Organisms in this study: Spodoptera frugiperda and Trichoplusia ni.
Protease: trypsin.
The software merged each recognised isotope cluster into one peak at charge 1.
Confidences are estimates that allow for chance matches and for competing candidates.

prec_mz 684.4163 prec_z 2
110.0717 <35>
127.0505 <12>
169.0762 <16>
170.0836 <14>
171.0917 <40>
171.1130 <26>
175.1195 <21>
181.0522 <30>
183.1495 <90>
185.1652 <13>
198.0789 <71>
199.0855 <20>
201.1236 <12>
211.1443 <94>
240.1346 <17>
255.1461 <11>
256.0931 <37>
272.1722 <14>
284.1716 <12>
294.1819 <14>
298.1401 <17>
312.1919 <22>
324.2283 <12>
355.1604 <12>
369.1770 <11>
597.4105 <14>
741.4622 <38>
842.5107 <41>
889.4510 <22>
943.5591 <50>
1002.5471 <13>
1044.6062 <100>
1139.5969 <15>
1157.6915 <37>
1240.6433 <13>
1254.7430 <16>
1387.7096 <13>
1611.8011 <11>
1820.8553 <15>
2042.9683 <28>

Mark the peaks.
175.1195,y1
597.4105,y5
741.4622,y7
842.5107,y8
943.5591,y9
1044.6062,y10
1157.6915,y11
1254.7430,y12
211.1443,b2
324.2283,b3
183.1495,a2
294.1819,internal PIT-H2O
312.1919,internal PIT

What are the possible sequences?
1. LPITTTGSPLLVR: near certain, 99%

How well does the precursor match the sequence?
The deviation from the calculated m/z of 684.4165 is -0.3 ppm.

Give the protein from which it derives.
phosphatidylinositol-3,5-bisphosphate 3-phosphatase (LOC118271361, A0A9R0DRZ1, Spodoptera frugiperda), residues 91 to 103; number of other genes with the same peptide: 2.